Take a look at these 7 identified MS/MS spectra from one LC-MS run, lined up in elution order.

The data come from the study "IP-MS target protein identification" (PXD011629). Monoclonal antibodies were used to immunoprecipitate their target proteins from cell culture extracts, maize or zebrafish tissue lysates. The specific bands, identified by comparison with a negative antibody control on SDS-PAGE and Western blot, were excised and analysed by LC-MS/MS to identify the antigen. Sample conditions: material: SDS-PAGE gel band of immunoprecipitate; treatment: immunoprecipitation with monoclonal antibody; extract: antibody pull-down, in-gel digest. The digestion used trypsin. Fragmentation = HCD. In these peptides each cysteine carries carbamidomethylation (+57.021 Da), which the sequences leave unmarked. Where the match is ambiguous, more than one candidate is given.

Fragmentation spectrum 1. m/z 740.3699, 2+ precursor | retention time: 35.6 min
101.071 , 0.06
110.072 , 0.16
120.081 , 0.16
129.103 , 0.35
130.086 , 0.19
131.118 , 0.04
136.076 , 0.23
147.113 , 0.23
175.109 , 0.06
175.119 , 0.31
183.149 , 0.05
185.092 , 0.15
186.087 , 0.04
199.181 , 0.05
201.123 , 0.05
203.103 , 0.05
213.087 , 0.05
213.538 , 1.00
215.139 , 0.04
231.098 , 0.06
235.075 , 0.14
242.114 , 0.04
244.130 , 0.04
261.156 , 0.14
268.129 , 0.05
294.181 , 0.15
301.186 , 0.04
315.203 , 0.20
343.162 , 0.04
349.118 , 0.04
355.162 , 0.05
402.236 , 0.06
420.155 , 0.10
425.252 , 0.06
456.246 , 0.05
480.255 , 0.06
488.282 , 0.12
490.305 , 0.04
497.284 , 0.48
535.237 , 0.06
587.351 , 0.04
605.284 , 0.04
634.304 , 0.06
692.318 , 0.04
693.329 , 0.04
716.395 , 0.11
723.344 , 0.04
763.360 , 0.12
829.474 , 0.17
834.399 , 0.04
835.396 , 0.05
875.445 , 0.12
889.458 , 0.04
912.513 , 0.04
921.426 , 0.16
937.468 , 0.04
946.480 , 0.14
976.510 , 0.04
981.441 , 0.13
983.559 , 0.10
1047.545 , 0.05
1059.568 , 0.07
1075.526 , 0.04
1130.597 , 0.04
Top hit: TTTEAM(ox)IEVNINK [near certain, 99%]
Error: -2.3 ppm; Cleavages seen: 9 of 12; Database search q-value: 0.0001; Residues the ladder does not order: T3-E4, N10-I11
Fragment annotation:
101.071 , 0.06 "?"
110.072 , 0.16 "?"
120.081 , 0.16 "?"
129.103 , 0.35 "y1-H2O+"
130.086 , 0.19 "y1-NH3+"
131.118 , 0.04 "?"
136.076 , 0.23 "?"
147.113 , 0.23 "y1+"
175.109 , 0.06 "a2+"
175.119 , 0.31 "?"
183.149 , 0.05 "?"
185.092 , 0.15 "b2-H2O+"
186.087 , 0.04 "?"
199.181 , 0.05 "?"
201.123 , 0.05 "?"
203.103 , 0.05 "b2+"
213.087 , 0.05 "?"
213.538 , 1.00 "?"
215.139 , 0.04 "?"
231.098 , 0.06 "?"
235.075 , 0.14 "?"
242.114 , 0.04 "?"
244.130 , 0.04 "y2-NH3+"
261.156 , 0.14 "y2+"
268.129 , 0.05 "?"
294.181 , 0.15 "?"
301.186 , 0.04 "?"
315.203 , 0.20 "?"
343.162 , 0.04 "internal EVN"
349.118 , 0.04 "?"
355.162 , 0.05 "?"
402.236 , 0.06 "?"
420.155 , 0.10 "?"
425.252 , 0.06 "?"
456.246 , 0.05 "internal IEVN"
480.255 , 0.06 "y8-NH3++"
488.282 , 0.12 "y4+"
490.305 , 0.04 "?"
497.284 , 0.48 "?"
535.237 , 0.06 "?"
587.351 , 0.04 "y5+"
605.284 , 0.04 "?"
634.304 , 0.06 "?"
692.318 , 0.04 "?"
693.329 , 0.04 "?"
716.395 , 0.11 "y6+"
723.344 , 0.04 "?"
763.360 , 0.12 "?"
829.474 , 0.17 "y7+"
834.399 , 0.04 "?"
835.396 , 0.05 "?"
875.445 , 0.12 "?"
889.458 , 0.04 "?"
912.513 , 0.04 "y8-CH4SO+"
921.426 , 0.16 "?"
937.468 , 0.04 "?"
946.480 , 0.14 "?"
976.510 , 0.04 "y8+"
981.441 , 0.13 "?"
983.559 , 0.10 "y9-CH4SO+"
1047.545 , 0.05 "y9+"
1059.568 , 0.07 "?"
1075.526 , 0.04 "?"
1130.597 , 0.04 "?"

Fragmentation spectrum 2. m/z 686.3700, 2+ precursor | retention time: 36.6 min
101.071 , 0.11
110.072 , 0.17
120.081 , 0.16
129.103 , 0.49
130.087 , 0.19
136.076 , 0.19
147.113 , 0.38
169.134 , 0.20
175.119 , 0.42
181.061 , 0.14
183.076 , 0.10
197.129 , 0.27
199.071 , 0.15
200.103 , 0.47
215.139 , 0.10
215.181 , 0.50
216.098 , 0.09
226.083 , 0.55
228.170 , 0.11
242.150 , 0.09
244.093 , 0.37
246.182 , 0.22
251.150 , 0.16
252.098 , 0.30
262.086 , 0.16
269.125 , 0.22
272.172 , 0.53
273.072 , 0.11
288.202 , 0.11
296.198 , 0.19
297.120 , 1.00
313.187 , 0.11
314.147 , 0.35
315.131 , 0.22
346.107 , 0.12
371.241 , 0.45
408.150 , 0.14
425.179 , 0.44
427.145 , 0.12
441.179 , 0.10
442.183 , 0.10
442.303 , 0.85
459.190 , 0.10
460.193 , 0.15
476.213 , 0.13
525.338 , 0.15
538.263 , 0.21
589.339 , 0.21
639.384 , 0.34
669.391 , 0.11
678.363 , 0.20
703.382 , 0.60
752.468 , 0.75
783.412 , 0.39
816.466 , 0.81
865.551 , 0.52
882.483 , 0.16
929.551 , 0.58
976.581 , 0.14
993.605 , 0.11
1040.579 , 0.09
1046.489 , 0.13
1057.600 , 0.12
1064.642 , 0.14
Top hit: ENAQLLNM(ox)PVVK [near certain, 99%]
Error: +1.9 ppm; Cleavages seen: 9 of 11; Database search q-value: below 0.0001; Residues the ladder does not order: E1-N2, P9-V10
Fragment annotation:
101.071 , 0.11 "Q immonium"
110.072 , 0.17 "?"
120.081 , 0.16 "?"
129.103 , 0.49 "y1-H2O+"
130.087 , 0.19 "y1-NH3+"
136.076 , 0.19 "?"
147.113 , 0.38 "y1+"
169.134 , 0.20 "internal PV-CO"
175.119 , 0.42 "?"
181.061 , 0.14 "?"
183.076 , 0.10 "?"
197.129 , 0.27 "internal PV"
199.071 , 0.15 "?"
200.103 , 0.47 "internal AQ"
215.139 , 0.10 "?"
215.181 , 0.50 "?"
216.098 , 0.09 "a2+"
226.083 , 0.55 "b2-H2O+"
228.170 , 0.11 "y2-H2O+"
242.150 , 0.09 "internal QL"
244.093 , 0.37 "b2+"
246.182 , 0.22 "y2+"
251.150 , 0.16 "?"
252.098 , 0.30 "?"
262.086 , 0.16 "internal NM(ox)"
269.125 , 0.22 "?"
272.172 , 0.53 "?"
273.072 , 0.11 "?"
288.202 , 0.11 "?"
296.198 , 0.19 "internal PVV"
297.120 , 1.00 "b3-H2O+"
313.187 , 0.11 "internal AQL"
314.147 , 0.35 "internal NAQ"
315.131 , 0.22 "b3+"
346.107 , 0.12 "?"
371.241 , 0.45 "?"
408.150 , 0.14 "?"
425.179 , 0.44 "b4-H2O+"
427.145 , 0.12 "?"
441.179 , 0.10 "?"
442.183 , 0.10 "?"
442.303 , 0.85 "y4+"
459.190 , 0.10 "?"
460.193 , 0.15 "?"
476.213 , 0.13 "?"
525.338 , 0.15 "y5-CH4SO+"
538.263 , 0.21 "b5-H2O+"
589.339 , 0.21 "y5+"
639.384 , 0.34 "y6-CH4SO+"
669.391 , 0.11 "?"
678.363 , 0.20 "?"
703.382 , 0.60 "y6+"
752.468 , 0.75 "y7-CH4SO+"
783.412 , 0.39 "?"
816.466 , 0.81 "y7+"
865.551 , 0.52 "y8-CH4SO+"
882.483 , 0.16 "?"
929.551 , 0.58 "y8+"
976.581 , 0.14 "?"
993.605 , 0.11 "y9-CH4SO+"
1040.579 , 0.09 "y9-NH3+"
1046.489 , 0.13 "?"
1057.600 , 0.12 "y9+"
1064.642 , 0.14 "y10-CH4SO+"

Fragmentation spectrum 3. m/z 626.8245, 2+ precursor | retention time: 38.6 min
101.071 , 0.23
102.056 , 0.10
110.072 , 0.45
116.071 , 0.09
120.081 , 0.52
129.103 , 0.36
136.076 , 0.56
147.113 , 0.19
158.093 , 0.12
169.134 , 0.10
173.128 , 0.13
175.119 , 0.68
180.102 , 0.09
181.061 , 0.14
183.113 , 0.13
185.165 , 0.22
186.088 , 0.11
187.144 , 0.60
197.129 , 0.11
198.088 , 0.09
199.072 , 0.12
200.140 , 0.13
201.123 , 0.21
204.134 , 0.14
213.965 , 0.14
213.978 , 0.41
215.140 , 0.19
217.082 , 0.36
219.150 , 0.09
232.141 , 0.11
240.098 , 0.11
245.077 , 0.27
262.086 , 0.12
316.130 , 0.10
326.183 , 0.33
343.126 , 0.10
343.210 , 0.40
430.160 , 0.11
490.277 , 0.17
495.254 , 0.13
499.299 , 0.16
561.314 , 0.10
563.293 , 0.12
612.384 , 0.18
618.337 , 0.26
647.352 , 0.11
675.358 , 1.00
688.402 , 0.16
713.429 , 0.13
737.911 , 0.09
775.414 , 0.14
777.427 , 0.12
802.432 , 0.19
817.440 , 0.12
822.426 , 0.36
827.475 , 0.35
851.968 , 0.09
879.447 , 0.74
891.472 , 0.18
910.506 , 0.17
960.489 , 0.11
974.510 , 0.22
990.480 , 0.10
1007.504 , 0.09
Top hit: TLM(ox)NTIM(ox)QLR [near certain, 99%]
Error: +2.3 ppm; Cleavages seen: 5 of 9; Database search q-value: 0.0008; Residues the ladder does not order: T1-L2, T5-I6, M7-L9
Fragment annotation:
101.071 , 0.23 "Q immonium"
102.056 , 0.10 "?"
110.072 , 0.45 "?"
116.071 , 0.09 "?"
120.081 , 0.52 "?"
129.103 , 0.36 "?"
136.076 , 0.56 "?"
147.113 , 0.19 "?"
158.093 , 0.12 "y1-NH3+"
169.134 , 0.10 "?"
173.128 , 0.13 "?"
175.119 , 0.68 "y1+"
180.102 , 0.09 "?"
181.061 , 0.14 "?"
183.113 , 0.13 "?"
185.165 , 0.22 "?"
186.088 , 0.11 "?"
187.144 , 0.60 "a2+"
197.129 , 0.11 "b2-H2O+"
198.088 , 0.09 "?"
199.072 , 0.12 "?"
200.140 , 0.13 "?"
201.123 , 0.21 "?"
204.134 , 0.14 "?"
213.965 , 0.14 "?"
213.978 , 0.41 "?"
215.140 , 0.19 "b2+"
217.082 , 0.36 "?"
219.150 , 0.09 "?"
232.141 , 0.11 "?"
240.098 , 0.11 "?"
245.077 , 0.27 "?"
262.086 , 0.12 "?"
316.130 , 0.10 "?"
326.183 , 0.33 "?"
343.126 , 0.10 "?"
343.210 , 0.40 "?"
430.160 , 0.11 "?"
490.277 , 0.17 "?"
495.254 , 0.13 "?"
499.299 , 0.16 "y4-CH4SO+"
561.314 , 0.10 "?"
563.293 , 0.12 "y4+"
612.384 , 0.18 "y5-CH4SO+"
618.337 , 0.26 "?"
647.352 , 0.11 "?"
675.358 , 1.00 "?"
688.402 , 0.16 "?"
713.429 , 0.13 "y6-CH4SO+"
737.911 , 0.09 "?"
775.414 , 0.14 "?"
777.427 , 0.12 "y6+"
802.432 , 0.19 "?"
817.440 , 0.12 "?"
822.426 , 0.36 "?"
827.475 , 0.35 "y7-CH4SO+"
851.968 , 0.09 "?"
879.447 , 0.74 "?"
891.472 , 0.18 "y7+"
910.506 , 0.17 "?"
960.489 , 0.11 "?"
974.510 , 0.22 "y8-CH4SO+"
990.480 , 0.10 "?"
1007.504 , 0.09 "?"
Apparently also in the isolation window: DEQGFGGAFPAR [z=2] - 245.08: b2+ | 343.21: y3+ | 430.16: b4+ | 490.28: y4+ | 561.31: y5+ | 618.34: y6+ | 675.36: y7+ | 822.43: y8+ | 879.45: y9+ | 1007.50: y10+

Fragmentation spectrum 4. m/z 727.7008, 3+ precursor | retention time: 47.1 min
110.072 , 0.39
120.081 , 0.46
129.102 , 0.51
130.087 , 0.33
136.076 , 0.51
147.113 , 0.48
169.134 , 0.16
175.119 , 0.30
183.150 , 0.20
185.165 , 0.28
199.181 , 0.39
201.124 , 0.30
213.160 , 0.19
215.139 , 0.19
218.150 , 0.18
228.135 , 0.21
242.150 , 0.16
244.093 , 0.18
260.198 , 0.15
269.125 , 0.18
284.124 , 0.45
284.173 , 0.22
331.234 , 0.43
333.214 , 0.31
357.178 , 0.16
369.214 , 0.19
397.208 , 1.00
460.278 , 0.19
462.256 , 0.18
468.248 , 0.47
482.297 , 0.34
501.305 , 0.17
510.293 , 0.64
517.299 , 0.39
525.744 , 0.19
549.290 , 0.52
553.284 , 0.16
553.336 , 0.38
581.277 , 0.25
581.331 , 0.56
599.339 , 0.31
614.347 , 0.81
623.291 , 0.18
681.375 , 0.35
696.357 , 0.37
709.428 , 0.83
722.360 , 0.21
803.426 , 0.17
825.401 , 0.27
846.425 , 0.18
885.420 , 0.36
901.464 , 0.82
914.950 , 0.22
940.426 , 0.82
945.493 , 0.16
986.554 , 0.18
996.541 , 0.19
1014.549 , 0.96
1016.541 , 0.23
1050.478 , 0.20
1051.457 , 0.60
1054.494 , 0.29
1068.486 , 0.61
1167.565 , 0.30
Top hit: KSSVVLDDGLVQDEFSESVK [near certain, 99%]
Error: -2.0 ppm; Cleavages seen: 11 of 19; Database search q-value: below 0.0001; Residues the ladder does not order: K1-V5, L6-G9, S18-V19
Fragment annotation:
110.072 , 0.39 "?"
120.081 , 0.46 "F immonium"
129.102 , 0.51 "y1-H2O+"
130.087 , 0.33 "y1-NH3+"
136.076 , 0.51 "?"
147.113 , 0.48 "y1+"
169.134 , 0.16 "?"
175.119 , 0.30 "?"
183.150 , 0.20 "?"
185.165 , 0.28 "?"
199.181 , 0.39 "?"
201.124 , 0.30 "?"
213.160 , 0.19 "?"
215.139 , 0.19 "?"
218.150 , 0.18 "?"
228.135 , 0.21 "?"
242.150 , 0.16 "b5-H2O++"
244.093 , 0.18 "?"
260.198 , 0.15 "?"
269.125 , 0.18 "?"
284.124 , 0.45 "?"
284.173 , 0.22 "?"
331.234 , 0.43 "?"
333.214 , 0.31 "y3+"
357.178 , 0.16 "?"
369.214 , 0.19 "?"
397.208 , 1.00 "?"
460.278 , 0.19 "?"
462.256 , 0.18 "y4+"
468.248 , 0.47 "?"
482.297 , 0.34 "?"
501.305 , 0.17 "b5+"
510.293 , 0.64 "?"
517.299 , 0.39 "?"
525.744 , 0.19 "y9-H2O++"
549.290 , 0.52 "y5+"
553.284 , 0.16 "?"
553.336 , 0.38 "?"
581.277 , 0.25 "?"
581.331 , 0.56 "?"
599.339 , 0.31 "?"
614.347 , 0.81 "?"
623.291 , 0.18 "?"
681.375 , 0.35 "?"
696.357 , 0.37 "y6+"
709.428 , 0.83 "?"
722.360 , 0.21 "?"
803.426 , 0.17 "?"
825.401 , 0.27 "y7+"
846.425 , 0.18 "?"
885.420 , 0.36 "?"
901.464 , 0.82 "b9+"
914.950 , 0.22 "?"
940.426 , 0.82 "y8+"
945.493 , 0.16 "?"
986.554 , 0.18 "a10+"
996.541 , 0.19 "b10-H2O+"
1014.549 , 0.96 "b10+"
1016.541 , 0.23 "?"
1050.478 , 0.20 "y9-H2O+"
1051.457 , 0.60 "y9-NH3+"
1054.494 , 0.29 "?"
1068.486 , 0.61 "y9+"
1167.565 , 0.30 "y10+"

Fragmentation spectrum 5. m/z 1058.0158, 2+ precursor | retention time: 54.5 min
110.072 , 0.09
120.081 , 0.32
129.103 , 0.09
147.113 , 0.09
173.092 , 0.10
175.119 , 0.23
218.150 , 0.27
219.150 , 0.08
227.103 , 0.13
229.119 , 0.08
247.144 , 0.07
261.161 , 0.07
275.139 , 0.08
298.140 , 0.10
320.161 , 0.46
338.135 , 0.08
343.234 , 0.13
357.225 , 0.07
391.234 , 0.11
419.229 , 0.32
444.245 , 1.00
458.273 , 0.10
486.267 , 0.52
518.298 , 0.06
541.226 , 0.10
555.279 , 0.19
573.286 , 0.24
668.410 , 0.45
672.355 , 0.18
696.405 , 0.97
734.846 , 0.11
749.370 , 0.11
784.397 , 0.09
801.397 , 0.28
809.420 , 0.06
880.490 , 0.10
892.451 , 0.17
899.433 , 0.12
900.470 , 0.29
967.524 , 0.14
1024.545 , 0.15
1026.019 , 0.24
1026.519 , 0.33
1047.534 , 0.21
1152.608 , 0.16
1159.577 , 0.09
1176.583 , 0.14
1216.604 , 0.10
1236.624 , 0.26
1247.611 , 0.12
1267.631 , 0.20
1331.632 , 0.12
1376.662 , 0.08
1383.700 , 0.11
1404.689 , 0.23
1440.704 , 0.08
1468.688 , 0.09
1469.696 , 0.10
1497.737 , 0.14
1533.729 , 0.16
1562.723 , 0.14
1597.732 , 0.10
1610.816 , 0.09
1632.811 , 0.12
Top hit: TAFVVEHDFIM(ox)ATYLADR [near certain, 99%]
Error: +1.3 ppm; Cleavages seen: 10 of 17; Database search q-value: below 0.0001; Residues the ladder does not order: T1-A2, F9-I10, A12-D17
Fragment annotation:
110.072 , 0.09 "H immonium"
120.081 , 0.32 "F immonium"
129.103 , 0.09 "?"
147.113 , 0.09 "?"
173.092 , 0.10 "b2+"
175.119 , 0.23 "y1+"
218.150 , 0.27 "?"
219.150 , 0.08 "?"
227.103 , 0.13 "?"
229.119 , 0.08 "?"
247.144 , 0.07 "?"
261.161 , 0.07 "?"
275.139 , 0.08 "?"
298.140 , 0.10 "?"
320.161 , 0.46 "b3+"
338.135 , 0.08 "?"
343.234 , 0.13 "?"
357.225 , 0.07 "?"
391.234 , 0.11 "a4+"
419.229 , 0.32 "b4+"
444.245 , 1.00 "?"
458.273 , 0.10 "?"
486.267 , 0.52 "?"
518.298 , 0.06 "b5+"
541.226 , 0.10 "?"
555.279 , 0.19 "?"
573.286 , 0.24 "?"
668.410 , 0.45 "?"
672.355 , 0.18 "?"
696.405 , 0.97 "?"
734.846 , 0.11 "y12++"
749.370 , 0.11 "?"
784.397 , 0.09 "b7+"
801.397 , 0.28 "?"
809.420 , 0.06 "y7+"
880.490 , 0.10 "?"
892.451 , 0.17 "y8-CH4SO+"
899.433 , 0.12 "b8+"
900.470 , 0.29 "?"
967.524 , 0.14 "?"
1024.545 , 0.15 "?"
1026.019 , 0.24 "parent-CH4SO++"
1026.519 , 0.33 "parent-CH4SO++ M+1"
1047.534 , 0.21 "?"
1152.608 , 0.16 "y10-CH4SO+"
1159.577 , 0.09 "b10+"
1176.583 , 0.14 "?"
1216.604 , 0.10 "y10+"
1236.624 , 0.26 "?"
1247.611 , 0.12 "?"
1267.631 , 0.20 "y11-CH4SO+"
1331.632 , 0.12 "y11+"
1376.662 , 0.08 "?"
1383.700 , 0.11 "?"
1404.689 , 0.23 "y12-CH4SO+"
1440.704 , 0.08 "?"
1468.688 , 0.09 "y12+"
1469.696 , 0.10 "y12+ M+1"
1497.737 , 0.14 "?"
1533.729 , 0.16 "y13-CH4SO+"
1562.723 , 0.14 "?"
1597.732 , 0.10 "y13+"
1610.816 , 0.09 "?"
1632.811 , 0.12 "y14-CH4SO+"

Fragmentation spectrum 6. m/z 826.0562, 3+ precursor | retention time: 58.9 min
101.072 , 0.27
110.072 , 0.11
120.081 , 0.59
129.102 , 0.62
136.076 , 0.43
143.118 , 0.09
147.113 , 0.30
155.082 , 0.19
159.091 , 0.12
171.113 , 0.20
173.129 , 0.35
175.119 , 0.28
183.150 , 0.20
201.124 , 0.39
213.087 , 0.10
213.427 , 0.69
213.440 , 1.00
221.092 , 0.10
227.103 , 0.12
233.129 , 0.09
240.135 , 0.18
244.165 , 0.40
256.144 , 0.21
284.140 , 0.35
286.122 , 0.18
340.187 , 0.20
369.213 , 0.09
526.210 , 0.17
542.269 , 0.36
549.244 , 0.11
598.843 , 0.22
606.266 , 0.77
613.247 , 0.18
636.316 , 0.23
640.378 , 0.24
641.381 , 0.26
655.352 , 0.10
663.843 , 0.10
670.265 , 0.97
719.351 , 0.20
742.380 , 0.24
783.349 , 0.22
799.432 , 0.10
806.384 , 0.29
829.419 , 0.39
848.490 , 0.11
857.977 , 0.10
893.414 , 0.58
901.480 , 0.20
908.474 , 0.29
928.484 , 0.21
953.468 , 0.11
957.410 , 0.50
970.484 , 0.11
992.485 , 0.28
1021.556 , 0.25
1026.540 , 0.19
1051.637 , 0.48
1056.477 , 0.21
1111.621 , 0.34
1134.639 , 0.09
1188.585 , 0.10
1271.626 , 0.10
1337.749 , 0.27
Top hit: GSEKPLEQTFATMVSSLGSGM(ox)M(ox)R [very likely, 90%]
Error: +1.0 ppm; Cleavages seen: 9 of 22; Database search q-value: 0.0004; Residues the ladder does not order: G1-T9, F10-A11, T12-M13, G20-M22
Fragment annotation:
101.072 , 0.27 "Q immonium"
110.072 , 0.11 "?"
120.081 , 0.59 "F immonium"
129.102 , 0.62 "?"
136.076 , 0.43 "?"
143.118 , 0.09 "?"
147.113 , 0.30 "?"
155.082 , 0.19 "?"
159.091 , 0.12 "?"
171.113 , 0.20 "?"
173.129 , 0.35 "?"
175.119 , 0.28 "y1+"
183.150 , 0.20 "?"
201.124 , 0.39 "?"
213.087 , 0.10 "?"
213.427 , 0.69 "?"
213.440 , 1.00 "?"
221.092 , 0.10 "?"
227.103 , 0.12 "?"
233.129 , 0.09 "?"
240.135 , 0.18 "?"
244.165 , 0.40 "?"
256.144 , 0.21 "?"
284.140 , 0.35 "?"
286.122 , 0.18 "?"
340.187 , 0.20 "internal PLE"
369.213 , 0.09 "?"
526.210 , 0.17 "y4+"
542.269 , 0.36 "?"
549.244 , 0.11 "y5-CH4SO+"
598.843 , 0.22 "?"
606.266 , 0.77 "y6-CH4SO+"
613.247 , 0.18 "y5+"
636.316 , 0.23 "b12-H2O++"
640.378 , 0.24 "?"
641.381 , 0.26 "?"
655.352 , 0.10 "?"
663.843 , 0.10 "?"
670.265 , 0.97 "y6+"
719.351 , 0.20 "y7-CH4SO+"
742.380 , 0.24 "?"
783.349 , 0.22 "y7+"
799.432 , 0.10 "?"
806.384 , 0.29 "y8-CH4SO+"
829.419 , 0.39 "?"
848.490 , 0.11 "?"
857.977 , 0.10 "?"
893.414 , 0.58 "y9-CH4SO+"
901.480 , 0.20 "?"
908.474 , 0.29 "?"
928.484 , 0.21 "?"
953.468 , 0.11 "b9-NH3+"
957.410 , 0.50 "y9+"
970.484 , 0.11 "b9+"
992.485 , 0.28 "y10-CH4SO+"
1021.556 , 0.25 "?"
1026.540 , 0.19 "?"
1051.637 , 0.48 "?"
1056.477 , 0.21 "y10+"
1111.621 , 0.34 "?"
1134.639 , 0.09 "?"
1188.585 , 0.10 "b11+"
1271.626 , 0.10 "b12-H2O+"
1337.749 , 0.27 "?"

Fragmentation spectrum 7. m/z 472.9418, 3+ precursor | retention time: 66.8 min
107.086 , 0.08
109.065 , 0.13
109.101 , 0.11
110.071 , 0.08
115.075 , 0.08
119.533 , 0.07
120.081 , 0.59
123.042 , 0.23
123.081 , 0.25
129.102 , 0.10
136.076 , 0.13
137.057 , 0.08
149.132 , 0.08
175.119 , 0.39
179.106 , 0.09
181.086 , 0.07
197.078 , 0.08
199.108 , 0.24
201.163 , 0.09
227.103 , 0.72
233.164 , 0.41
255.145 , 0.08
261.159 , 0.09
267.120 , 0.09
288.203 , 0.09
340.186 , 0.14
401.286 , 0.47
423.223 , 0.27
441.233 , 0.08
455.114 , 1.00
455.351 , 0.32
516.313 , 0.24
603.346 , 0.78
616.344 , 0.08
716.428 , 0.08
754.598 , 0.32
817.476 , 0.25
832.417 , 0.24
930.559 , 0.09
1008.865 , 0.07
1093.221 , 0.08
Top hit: FIPEITISDILR [near certain, 99%]
Error: +0.8 ppm; Cleavages seen: 9 of 11; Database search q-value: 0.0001; Residues the ladder does not order: F1-I2, P3-E4
Fragment annotation:
107.086 , 0.08 "?"
109.065 , 0.13 "?"
109.101 , 0.11 "?"
110.071 , 0.08 "?"
115.075 , 0.08 "?"
119.533 , 0.07 "?"
120.081 , 0.59 "F immonium"
123.042 , 0.23 "?"
123.081 , 0.25 "?"
129.102 , 0.10 "?"
136.076 , 0.13 "?"
137.057 , 0.08 "?"
149.132 , 0.08 "?"
175.119 , 0.39 "y1+"
179.106 , 0.09 "?"
181.086 , 0.07 "?"
197.078 , 0.08 "?"
199.108 , 0.24 "?"
201.163 , 0.09 "?"
227.103 , 0.72 "?"
233.164 , 0.41 "a2+"
255.145 , 0.08 "?"
261.159 , 0.09 "b2+"
267.120 , 0.09 "?"
288.203 , 0.09 "y2+"
340.186 , 0.14 "internal IPE"
401.286 , 0.47 "y3+"
423.223 , 0.27 "?"
441.233 , 0.08 "internal PEIT"
455.114 , 1.00 "?"
455.351 , 0.32 "?"
516.313 , 0.24 "y4+"
603.346 , 0.78 "y5+"
616.344 , 0.08 "?"
716.428 , 0.08 "y6+"
754.598 , 0.32 "?"
817.476 , 0.25 "y7+"
832.417 , 0.24 "?"
930.559 , 0.09 "y8+"
1008.865 , 0.07 "?"
1093.221 , 0.08 "?"